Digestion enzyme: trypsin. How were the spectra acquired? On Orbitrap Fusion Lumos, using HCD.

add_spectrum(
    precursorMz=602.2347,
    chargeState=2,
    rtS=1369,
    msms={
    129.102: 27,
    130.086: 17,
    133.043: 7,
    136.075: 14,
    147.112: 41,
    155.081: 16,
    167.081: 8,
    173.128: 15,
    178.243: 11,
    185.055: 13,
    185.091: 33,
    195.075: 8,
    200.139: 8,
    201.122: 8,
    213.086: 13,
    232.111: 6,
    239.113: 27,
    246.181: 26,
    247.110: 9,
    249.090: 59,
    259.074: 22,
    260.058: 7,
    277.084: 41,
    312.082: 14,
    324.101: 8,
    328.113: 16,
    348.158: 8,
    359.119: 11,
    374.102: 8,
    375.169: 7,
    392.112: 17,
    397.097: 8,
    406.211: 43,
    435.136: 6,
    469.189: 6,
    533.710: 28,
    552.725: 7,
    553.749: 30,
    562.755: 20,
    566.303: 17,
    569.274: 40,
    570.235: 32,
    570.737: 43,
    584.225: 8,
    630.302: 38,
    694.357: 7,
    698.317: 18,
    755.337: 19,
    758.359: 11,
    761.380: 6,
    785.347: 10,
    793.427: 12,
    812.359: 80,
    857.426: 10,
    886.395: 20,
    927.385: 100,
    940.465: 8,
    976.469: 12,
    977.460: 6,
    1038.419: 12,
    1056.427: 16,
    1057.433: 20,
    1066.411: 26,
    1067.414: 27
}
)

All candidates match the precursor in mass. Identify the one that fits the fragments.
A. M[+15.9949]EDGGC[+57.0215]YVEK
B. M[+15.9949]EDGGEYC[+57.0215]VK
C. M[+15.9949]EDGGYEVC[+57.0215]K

M[+15.9949]EDGGEYC[+57.0215]VK, labeled B. Matching b and y ions: 8 for A, 11 for B and 9 for C.

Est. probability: 99%
Peak annotations: y1 +K 147.112 | y2 +V 246.181 | y3 +C[+57.0215] 406.211 | y4 +Y 569.274 | y5 +E 698.317 | y6 +G 755.337 | y7 +G 812.359 | y8 +D 927.385 | y9 +E 1056.427 | b2 +M[+15.9949]E 277.084 | b3 +D 392.112 | y1-H2O 129.102 | y1-NH3 130.086 | y9-H2O 1038.419 | b2-CH4SO 213.086 | b2-H2O 259.074 | b3-CH4SO 328.113 | b3-H2O 374.102 | a2 249.090 | parent-CH4SO²⁺ 570.235 | int YC[+57.0215] 324.101 | int EDGG 359.119 | C(cam) immonium 133.043 | Y immonium 136.075 | parent-CH4SO²⁺ isotope 570.737 | y9 isotope 1057.433
Further peaks fit a co-eluting peptide: TVM[+15.9949]VQPNM[+15.9949]PR [z=2] - b2 201.122 | b3 348.158 | y5 630.302 | y6 758.359 | y7 857.426